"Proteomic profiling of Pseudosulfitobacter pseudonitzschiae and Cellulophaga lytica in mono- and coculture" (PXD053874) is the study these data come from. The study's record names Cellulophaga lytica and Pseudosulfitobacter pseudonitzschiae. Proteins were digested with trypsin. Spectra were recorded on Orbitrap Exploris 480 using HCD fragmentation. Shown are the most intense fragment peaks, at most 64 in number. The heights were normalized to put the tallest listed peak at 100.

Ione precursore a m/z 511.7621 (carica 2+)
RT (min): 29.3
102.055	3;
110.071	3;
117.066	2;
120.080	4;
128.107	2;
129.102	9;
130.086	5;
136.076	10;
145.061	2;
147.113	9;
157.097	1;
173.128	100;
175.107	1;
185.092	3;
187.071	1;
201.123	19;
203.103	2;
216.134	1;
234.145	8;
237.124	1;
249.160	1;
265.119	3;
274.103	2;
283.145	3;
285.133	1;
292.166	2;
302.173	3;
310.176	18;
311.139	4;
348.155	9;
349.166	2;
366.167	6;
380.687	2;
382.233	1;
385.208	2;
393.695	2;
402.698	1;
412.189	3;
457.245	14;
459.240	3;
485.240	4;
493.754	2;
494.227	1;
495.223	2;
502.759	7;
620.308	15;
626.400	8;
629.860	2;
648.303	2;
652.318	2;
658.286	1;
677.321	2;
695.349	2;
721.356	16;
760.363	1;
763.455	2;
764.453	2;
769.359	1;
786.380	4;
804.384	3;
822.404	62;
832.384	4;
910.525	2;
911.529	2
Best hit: SLTTYFYK, 0.90
Error: -2.3 ppm | Explained intensity: 80% | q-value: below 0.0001 | Source protein: Homogentisate 12-dioxygenase (Celly_0865, F0RD10)
Assigned peaks: {"147.113": "y1", "310.176": "y2", "457.245": "y3", "620.308": "y4", "721.356": "y5", "822.404": "y6", "201.123": "b2", "302.173": "b3", "129.102": "y1-18", "130.086": "y1-17", "292.166": "y2-18", "402.698": "y6-18^2+", "459.240": "y7-18^2+", "385.208": "b4-18", "173.128": "a2", "502.759": "p-18^2+", "175.107": "TT-28 internal", "185.092": "TT-18 internal", "203.103": "TT internal", "237.124": "TY-28 internal", "265.119": "TY internal", "283.145": "YF-28 internal", "311.139": "YF internal", "348.155": "TTY-18 internal", "366.167": "TTY internal", "412.189": "TYF internal", "120.080": "F immonium", "136.076": "Y immonium"}
Probable second peptide in the scan: SGEAYIFHPIAVAR [z=3] - b2 145.061, b3 274.103, y6 626.400, y7 763.455, y8 910.525